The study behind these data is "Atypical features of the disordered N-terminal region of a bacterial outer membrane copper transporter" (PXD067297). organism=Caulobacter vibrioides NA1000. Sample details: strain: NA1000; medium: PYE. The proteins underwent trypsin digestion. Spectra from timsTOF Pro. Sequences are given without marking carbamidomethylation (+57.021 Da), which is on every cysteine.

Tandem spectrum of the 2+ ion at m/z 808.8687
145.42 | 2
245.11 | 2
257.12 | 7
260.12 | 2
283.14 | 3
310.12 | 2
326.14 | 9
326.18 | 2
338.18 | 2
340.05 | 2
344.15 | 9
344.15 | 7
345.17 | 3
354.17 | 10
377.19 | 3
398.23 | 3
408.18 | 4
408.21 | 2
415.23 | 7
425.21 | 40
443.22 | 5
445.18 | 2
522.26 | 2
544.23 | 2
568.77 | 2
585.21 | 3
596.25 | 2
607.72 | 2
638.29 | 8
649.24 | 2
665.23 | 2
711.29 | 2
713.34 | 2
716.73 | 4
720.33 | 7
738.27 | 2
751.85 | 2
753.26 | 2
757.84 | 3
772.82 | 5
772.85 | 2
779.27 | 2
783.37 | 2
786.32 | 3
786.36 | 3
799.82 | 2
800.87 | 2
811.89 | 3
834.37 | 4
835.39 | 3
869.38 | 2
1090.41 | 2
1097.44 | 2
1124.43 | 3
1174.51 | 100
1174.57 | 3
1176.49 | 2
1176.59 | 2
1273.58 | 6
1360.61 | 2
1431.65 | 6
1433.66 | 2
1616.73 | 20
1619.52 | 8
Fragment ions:
y3	377.19
y6	720.33
y7	834.37
y10	1174.51
y11	1273.58
y12	1360.61
y13	1431.65
y14 2+	751.85
b3	257.12
b4	344.15
b5	443.22
b8	783.37
b4-H2O	326.14
b5-H2O	425.21
b6-H2O	522.26
a5	415.23
p	1616.73
DLD internal	344.15
Candidate: NAASVPDQNDLDAMR [very strong]
Mods: none
Elemental formula: C64H105N21O26S
Intensity explained: 66%
Backbone bonds with an ion: 8 of 14
Protein: Metalloprotease MmpA (mmpA, Q9A710)
Location: 77-91
Protein's organism: Caulobacter vibrioides
Neutral mass: 1615.723 Da
Cleavage: one end was not made by the enzyme